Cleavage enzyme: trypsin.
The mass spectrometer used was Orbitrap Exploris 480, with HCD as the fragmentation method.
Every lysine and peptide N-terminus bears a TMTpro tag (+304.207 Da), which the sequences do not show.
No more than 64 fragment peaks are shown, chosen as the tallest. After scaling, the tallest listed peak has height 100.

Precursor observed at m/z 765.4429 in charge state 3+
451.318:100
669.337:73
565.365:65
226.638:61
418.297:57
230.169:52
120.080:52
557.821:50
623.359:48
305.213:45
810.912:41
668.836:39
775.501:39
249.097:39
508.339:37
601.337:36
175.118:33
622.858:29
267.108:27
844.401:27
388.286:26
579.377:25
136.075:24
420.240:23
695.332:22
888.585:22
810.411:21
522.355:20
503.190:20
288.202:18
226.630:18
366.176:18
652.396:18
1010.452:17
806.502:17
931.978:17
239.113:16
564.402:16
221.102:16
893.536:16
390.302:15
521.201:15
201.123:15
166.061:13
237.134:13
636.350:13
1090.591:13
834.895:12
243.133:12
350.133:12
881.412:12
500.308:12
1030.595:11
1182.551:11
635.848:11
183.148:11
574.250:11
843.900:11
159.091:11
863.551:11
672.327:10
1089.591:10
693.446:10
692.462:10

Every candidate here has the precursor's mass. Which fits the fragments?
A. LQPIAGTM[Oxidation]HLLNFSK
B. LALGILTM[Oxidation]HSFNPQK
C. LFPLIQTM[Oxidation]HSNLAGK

LFPLIQTM[Oxidation]HSNLAGK, choice C.

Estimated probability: 99%
Assigned peaks:
mz,ion
451.318,y1 +K
508.339,y2 +G
579.377,y3 +A
692.462,y4 +L
806.502,y5 +N
893.536,y6 +S
1030.595,y7 +H
418.297,b1 +L
565.365,b2 +F
775.501,b4 +PL
888.585,b5 +I
390.302,a1
120.080,imm(F)
305.213,tag ion